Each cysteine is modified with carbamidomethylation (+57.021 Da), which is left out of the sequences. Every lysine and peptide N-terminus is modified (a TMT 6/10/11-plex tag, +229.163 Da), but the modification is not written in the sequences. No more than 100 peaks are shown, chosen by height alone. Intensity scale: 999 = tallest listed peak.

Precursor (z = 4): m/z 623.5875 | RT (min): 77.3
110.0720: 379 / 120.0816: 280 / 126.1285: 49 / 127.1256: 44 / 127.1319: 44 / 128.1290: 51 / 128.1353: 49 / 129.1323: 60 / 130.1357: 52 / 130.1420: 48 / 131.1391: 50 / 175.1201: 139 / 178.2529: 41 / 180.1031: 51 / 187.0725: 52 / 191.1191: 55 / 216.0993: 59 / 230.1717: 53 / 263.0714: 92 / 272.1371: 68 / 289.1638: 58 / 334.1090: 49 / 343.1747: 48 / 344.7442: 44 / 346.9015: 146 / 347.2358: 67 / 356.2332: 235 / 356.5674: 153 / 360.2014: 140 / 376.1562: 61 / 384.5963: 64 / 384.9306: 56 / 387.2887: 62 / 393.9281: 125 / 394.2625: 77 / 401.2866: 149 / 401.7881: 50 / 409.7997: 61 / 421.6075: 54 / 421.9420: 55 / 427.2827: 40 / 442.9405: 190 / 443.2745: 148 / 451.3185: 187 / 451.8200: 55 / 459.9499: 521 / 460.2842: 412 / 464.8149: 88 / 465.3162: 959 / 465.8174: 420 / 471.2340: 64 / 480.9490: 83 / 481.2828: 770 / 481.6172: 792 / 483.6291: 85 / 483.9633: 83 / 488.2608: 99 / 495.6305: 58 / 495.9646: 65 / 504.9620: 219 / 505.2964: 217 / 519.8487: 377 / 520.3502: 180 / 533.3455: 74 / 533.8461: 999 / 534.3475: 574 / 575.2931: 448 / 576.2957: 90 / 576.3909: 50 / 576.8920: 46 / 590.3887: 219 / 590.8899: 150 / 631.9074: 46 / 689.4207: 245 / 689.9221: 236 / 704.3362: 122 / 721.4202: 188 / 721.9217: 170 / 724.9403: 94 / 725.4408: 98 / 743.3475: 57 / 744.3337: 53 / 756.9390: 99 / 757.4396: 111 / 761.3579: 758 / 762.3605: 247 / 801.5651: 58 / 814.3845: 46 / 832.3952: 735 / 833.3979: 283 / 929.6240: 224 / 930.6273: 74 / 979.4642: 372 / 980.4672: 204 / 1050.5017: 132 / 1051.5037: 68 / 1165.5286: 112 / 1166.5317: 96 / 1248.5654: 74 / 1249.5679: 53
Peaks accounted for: {"175.1201": "y1 +R", "289.1638": "y2 +N", "360.2014": "y3 +A", "488.2608": "y4 +Q", "575.2931": "y5 +S", "704.3362": "y6 +E", "761.3579": "y7 +G", "832.3952": "y8 +A", "979.4642": "y9 +F", "1050.5017": "y10 +A", "1165.5286": "y11 +D", "344.7442": "b2++ +KT", "801.5651": "b3 +L", "401.2866": "b3++", "929.6240": "b4 +Q", "465.3162": "b4++", "533.8461": "b5++ +H", "356.2332": "b5+++", "590.3887": "b6++ +L", "393.9281": "b6+++", "442.9405": "b7+++ +M(ox)", "721.4202": "b8++ +D", "481.2828": "b8+++", "756.9390": "b9++ +A", "504.9620": "b9+++", "272.1371": "y2-NH3", "343.1747": "y3-NH3", "471.2340": "y4-NH3", "743.3475": "y7-H2O", "744.3337": "y7-NH3", "814.3845": "y8-H2O", "1248.5654": "y12-CH4SO", "187.0725": "int DA", "216.0993": "int SQ", "263.0714": "int M(ox)D", "334.1090": "int M(ox)DA", "376.1562": "int LM(ox)D", "110.0720": "imm. H", "120.0816": "imm. F", "230.1717": "intact tag", "126.1285": "reporter ion", "127.1256": "reporter ion", "127.1319": "reporter ion", "128.1290": "reporter ion", "128.1353": "reporter ion", "129.1323": "reporter ion", "130.1357": "reporter ion", "130.1420": "reporter ion", "131.1391": "reporter ion", "356.5674": "b5+++ iso1", "394.2625": "b6+++ iso1", "401.7881": "b3++ iso1", "443.2745": "b7+++ iso1", "465.8174": "b4++ iso1", "481.6172": "b8+++ iso1", "505.2964": "b9+++ iso1", "534.3475": "b5++ iso1", "576.2957": "y5 iso1", "590.8899": "b6++ iso1", "721.9217": "b8++ iso1", "757.4396": "b9++ iso1", "762.3605": "y7 iso1", "833.3979": "y8 iso1", "930.6273": "b4 iso1", "980.4672": "y9 iso1", "1051.5037": "y10 iso1", "1166.5317": "y11 iso1", "1249.5679": "y12-CH4SO iso1"}
Peptide candidates:
  KTLQHLM(ox)DAFAGESQANR (99%)
Modifications: oxidation on M7 | Chemical formula: C101[13C]8H177N29[15N]2O33S | Theoretical neutral mass: 2490.3055 Da | Mass error: +6.2 ppm | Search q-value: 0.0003 | Source protein: Rubrerythrin (Dhaf_2295, B8FT92) | Position in protein: 5-22 | Organism: Desulfitobacterium hafniense | Measured neutral mass: 2490.321 Da | Residues whose order the peaks leave open: K1-T2

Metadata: This sample is of Desulfitobacterium hafniense DCB-2 origin. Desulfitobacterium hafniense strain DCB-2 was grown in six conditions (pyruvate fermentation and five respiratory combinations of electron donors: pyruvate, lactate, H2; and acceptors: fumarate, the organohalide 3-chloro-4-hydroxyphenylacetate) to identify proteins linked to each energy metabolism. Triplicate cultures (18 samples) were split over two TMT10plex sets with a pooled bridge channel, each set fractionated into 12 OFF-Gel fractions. The sample: strain: DCB-2; material: cells; extract: OFF-Gel peptide fraction; fraction: 09. The proteins had been digested by trypsin. The peptide ions were fragmented by HCD; the mass spectrometer was Orbitrap Fusion Lumos.